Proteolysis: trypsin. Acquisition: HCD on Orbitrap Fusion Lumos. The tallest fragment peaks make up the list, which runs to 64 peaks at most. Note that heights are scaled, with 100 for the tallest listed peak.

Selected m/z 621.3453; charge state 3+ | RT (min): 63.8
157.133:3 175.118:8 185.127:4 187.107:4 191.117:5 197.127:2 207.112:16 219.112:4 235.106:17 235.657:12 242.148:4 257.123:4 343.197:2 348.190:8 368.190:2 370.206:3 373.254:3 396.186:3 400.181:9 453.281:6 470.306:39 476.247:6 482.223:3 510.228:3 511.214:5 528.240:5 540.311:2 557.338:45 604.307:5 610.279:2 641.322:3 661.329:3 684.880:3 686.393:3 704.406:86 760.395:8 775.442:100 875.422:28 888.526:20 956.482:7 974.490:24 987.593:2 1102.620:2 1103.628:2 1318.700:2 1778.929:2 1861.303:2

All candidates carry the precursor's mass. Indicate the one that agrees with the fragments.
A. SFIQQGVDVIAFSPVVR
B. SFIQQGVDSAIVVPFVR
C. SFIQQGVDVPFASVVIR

Candidate A. The counts of b and y ions that match are 18 for A, 10 for B and 12 for C.

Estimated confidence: 99%
Ion assignments:
175.118: y1
373.254: y3
470.306: y4
235.657: y4++
557.338: y5
704.406: y6
775.442: y7
888.526: y8
987.593: y9
1102.620: y10
235.106: b2
348.190: b3
476.247: b4
604.307: b5
661.329: b6
760.395: b7
875.422: b8
974.490: b9
453.281: y4-NH3
540.311: y5-NH3
686.393: y6-H2O
684.880: y13-H2O++
956.482: b9-H2O
207.112: a2
157.133: int IA-CO
185.127: int IA
191.117: int AF-CO
197.127: int PV
219.112: int AF
242.148: int IQ
257.123: int QQ
370.206: int IQQ
400.181: int QGVD
1103.628: y10 13C